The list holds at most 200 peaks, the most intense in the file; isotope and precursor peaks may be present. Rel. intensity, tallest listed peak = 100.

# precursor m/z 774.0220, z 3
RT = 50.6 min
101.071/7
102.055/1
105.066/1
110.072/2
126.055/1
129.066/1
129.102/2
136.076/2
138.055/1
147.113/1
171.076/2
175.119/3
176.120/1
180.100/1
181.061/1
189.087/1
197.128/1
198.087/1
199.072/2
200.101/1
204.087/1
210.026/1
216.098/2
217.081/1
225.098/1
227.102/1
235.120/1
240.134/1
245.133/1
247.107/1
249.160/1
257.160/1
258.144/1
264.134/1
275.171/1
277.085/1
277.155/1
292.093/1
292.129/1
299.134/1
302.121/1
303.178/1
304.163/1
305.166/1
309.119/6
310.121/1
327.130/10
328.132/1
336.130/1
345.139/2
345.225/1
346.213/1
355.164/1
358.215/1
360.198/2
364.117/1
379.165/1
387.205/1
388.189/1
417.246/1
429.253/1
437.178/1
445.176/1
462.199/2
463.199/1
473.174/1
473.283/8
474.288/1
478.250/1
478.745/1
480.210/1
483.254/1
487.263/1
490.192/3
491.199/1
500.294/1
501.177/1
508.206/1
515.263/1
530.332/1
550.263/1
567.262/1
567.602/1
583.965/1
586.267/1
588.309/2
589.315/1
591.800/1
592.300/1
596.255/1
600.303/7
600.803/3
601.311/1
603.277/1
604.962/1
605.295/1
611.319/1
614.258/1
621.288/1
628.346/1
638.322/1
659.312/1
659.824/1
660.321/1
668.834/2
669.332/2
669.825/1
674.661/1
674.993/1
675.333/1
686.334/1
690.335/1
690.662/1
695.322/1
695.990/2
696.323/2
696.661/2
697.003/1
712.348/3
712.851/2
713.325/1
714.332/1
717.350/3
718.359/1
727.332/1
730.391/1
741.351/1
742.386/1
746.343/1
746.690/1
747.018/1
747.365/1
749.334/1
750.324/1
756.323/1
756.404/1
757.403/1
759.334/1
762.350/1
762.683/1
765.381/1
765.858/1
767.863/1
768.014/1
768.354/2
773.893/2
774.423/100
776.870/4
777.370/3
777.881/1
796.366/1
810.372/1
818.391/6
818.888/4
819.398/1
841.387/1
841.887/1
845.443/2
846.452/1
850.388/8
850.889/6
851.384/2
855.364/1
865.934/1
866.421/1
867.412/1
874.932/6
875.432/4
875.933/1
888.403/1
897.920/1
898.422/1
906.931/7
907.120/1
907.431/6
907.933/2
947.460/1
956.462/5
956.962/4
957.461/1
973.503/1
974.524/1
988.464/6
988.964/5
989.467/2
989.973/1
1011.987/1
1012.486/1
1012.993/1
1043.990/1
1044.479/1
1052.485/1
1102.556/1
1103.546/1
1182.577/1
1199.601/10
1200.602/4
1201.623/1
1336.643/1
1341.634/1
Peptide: ESQYLM[Oxidation]ESHPEQKEDIGQR (99%)
Mods: oxidation on M6
Molecular formula: C96H150N28O37S
Intensity explained: 52%
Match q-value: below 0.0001
From protein: Spectrin beta chain, erythrocytic (Sptb, P15508)
Location: 1009-1027
Residues the ladder does not order: E1-S2
Assignments:
ion	m/z
imm Q	101.071
a1	102.055
imm H	110.072
imm Y	136.076
y1	175.119
y1 isotope	176.120
a2	189.087
int(SQ-18)	198.087
b2-18	199.072
int(SQ)	216.098
b2	217.081
int(SH)	225.098
int(PE)	227.102
int(HP)	235.120
int(KE-18)	240.134
int(YL-28)	249.160
int(QK)	257.160
int(KE)	258.144
int(QY-28)	264.134
int(M[Oxidation]E)	277.085
int(YL)	277.155
int(QY)	292.129
y2	303.178
b3-18	327.130
b3-18 isotope	328.132
b3	345.139
int(PEQ)	355.164
y3	360.198
int(M[Oxidation]ES)	364.117
y4	473.283
y4 isotope	474.288
y8-18^2+	478.250
y8-17^2+	478.745
a4	480.210
int(PEQK)	483.254
b4-18	490.192
b4-18 isotope	491.199
int(M[Oxidation]ESH)	501.177
b4	508.206
y5	588.309
y5 isotope	589.315
y10^2+	600.303
y10^2+ isotope	600.803
b5-18	603.277
b5	621.288
y16^3+	659.312
y11-18^2+	659.824
y11-18^2+ isotope	660.321
y11^2+	668.834
y11^2+ isotope	669.332
y12^2+	712.348
y12^2+ isotope	712.851
y6	717.350
y6 isotope	718.359
y13-18^2+	767.863
p-18^3+	768.014
p-17^3+	768.354
y13^2+	776.870
y13^2+ isotope	777.370
y14-64^2+	818.391
y14-64^2+ isotope	818.888
y14-18^2+	841.387
y14-18^2+ isotope	841.887
y7	845.443
y7 isotope	846.452
y14^2+	850.388
y14^2+ isotope	850.889
y14^2+ 2nd isotope	851.384
y15-64^2+	874.932
y15-64^2+ isotope	875.432
y15-64^2+ 2nd isotope	875.933
y15-18^2+	897.920
y15-17^2+	898.422
y15^2+	906.931
y15^2+ isotope	907.431
y15^2+ 2nd isotope	907.933
y16-64^2+	956.462
y16-64^2+ isotope	956.962
y16-64^2+ 2nd isotope	957.461
y8	973.503
y16^2+	988.464
y16^2+ isotope	988.964
y16^2+ 2nd isotope	989.467
y16^2+ 3rd isotope	989.973
y17^2+	1052.485
y9	1102.556
y10-17	1182.577
y10	1199.601
y10 isotope	1200.602

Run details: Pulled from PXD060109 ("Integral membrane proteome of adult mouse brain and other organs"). The sample was taken from Mus musculus. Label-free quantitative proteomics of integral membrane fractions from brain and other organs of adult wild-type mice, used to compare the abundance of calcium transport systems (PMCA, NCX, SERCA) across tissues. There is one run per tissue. Recorded for this sample: genotype: wild type; material: lung; extract: integral membrane fraction (carbonate-extracted); time: adult. For digestion, trypsin was used.